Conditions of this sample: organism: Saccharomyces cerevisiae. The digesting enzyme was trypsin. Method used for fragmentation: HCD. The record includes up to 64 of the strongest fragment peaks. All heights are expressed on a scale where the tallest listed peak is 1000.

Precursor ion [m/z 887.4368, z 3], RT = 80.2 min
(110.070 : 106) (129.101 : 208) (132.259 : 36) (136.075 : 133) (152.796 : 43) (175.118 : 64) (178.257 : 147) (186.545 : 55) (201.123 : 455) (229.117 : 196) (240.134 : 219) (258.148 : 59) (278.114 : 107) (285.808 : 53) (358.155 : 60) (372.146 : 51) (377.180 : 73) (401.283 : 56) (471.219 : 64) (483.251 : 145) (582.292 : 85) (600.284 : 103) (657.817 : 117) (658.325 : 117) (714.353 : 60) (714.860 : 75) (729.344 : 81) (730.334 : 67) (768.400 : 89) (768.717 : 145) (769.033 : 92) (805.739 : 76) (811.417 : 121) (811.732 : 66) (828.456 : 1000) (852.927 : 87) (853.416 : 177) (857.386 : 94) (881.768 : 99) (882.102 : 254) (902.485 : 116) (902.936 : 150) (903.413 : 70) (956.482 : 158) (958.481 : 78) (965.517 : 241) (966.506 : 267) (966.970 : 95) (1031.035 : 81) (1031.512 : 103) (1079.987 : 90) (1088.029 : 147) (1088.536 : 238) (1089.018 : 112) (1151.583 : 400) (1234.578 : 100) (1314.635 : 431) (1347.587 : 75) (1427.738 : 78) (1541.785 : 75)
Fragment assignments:
m/z 175.118: y1 +R
m/z 401.283: y3 +LL
m/z 828.456: y7
m/z 965.517: y8 +H
m/z 1151.583: y10 +GE
m/z 1314.635: y11 +Y
m/z 657.817: y11 2+
m/z 1427.738: y12 +I
m/z 1541.785: y13 +N
m/z 852.927: y14 2+ +Y
m/z 1088.029: y18 2+
m/z 229.117: b2 +DI
m/z 358.155: b3 +E
m/z 729.344: b6 +KNE
m/z 857.386: b7 +Q
m/z 956.482: b8 +V
m/z 811.417: y7-NH3
m/z 582.292: b5-H2O
m/z 1234.578: b21-H2O 2+
m/z 201.123: a2
m/z 881.768: precursor-NH3 3+
m/z 278.114: int. YN
m/z 377.180: int. VYN
m/z 471.219: int. NEQV
m/z 110.070: imm. H
m/z 136.075: imm. Y
m/z 882.102: precursor-NH3 3+ iso1
m/z 1088.536: y18 2+ iso1
Best candidate: DIEKNEQVYNIYGEHPNSELLR [0.99]
Elemental formula: C116H178N32O40; Calculated monoisotopic mass: 2659.2878 Da; Intensity explained: 61%; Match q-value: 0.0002; Neutral mass: 2659.289 Da